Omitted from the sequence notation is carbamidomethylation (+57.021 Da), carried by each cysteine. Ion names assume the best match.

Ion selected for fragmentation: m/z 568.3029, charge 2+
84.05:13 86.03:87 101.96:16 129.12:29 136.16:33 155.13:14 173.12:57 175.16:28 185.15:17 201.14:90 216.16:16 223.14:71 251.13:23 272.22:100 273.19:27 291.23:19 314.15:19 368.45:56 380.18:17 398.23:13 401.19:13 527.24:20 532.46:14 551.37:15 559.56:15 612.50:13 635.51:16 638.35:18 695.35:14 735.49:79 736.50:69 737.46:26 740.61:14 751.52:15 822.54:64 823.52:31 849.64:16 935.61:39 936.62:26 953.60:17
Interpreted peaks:
| m/z | ion |
|---|---|
| 86.03 | imm. L/I |
| 129.12 | y1-18 |
| 173.12 | a2 |
| 201.14 | b2 |
| 291.23 | y3 |
| 314.15 | b3 |
| 368.45 | y7^2 |
| 401.19 | b4 |
| 551.37 | y5 |
| 559.56 | parent-18^2 |
| 638.35 | y6 |
| 735.49 | y7 |
| 822.54 | y8 |
| 823.52 | y8 isotope |
| 935.61 | y9 |
| 936.62 | y9 isotope |
Peptide candidates:
* AEISPSFLSGK [99%]
Mods: none; Elemental formula: C51H82N12O17; Explained intensity: 51%; Backbone bonds with an ion: 6 of 10; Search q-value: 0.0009; Taxon: Toxoplasma gondii; Neutral mass: 1134.591 Da; Stretches of unproven order: A1-E2, F7-L8, S9-K11

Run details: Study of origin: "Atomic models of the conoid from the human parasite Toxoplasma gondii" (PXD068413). The sample was sourced from Toxoplasma gondii. The digestion used trypsin. Spectra were acquired on Orbitrap Eclipse. The fragment scans are low resolution (about ±0.5 m/z).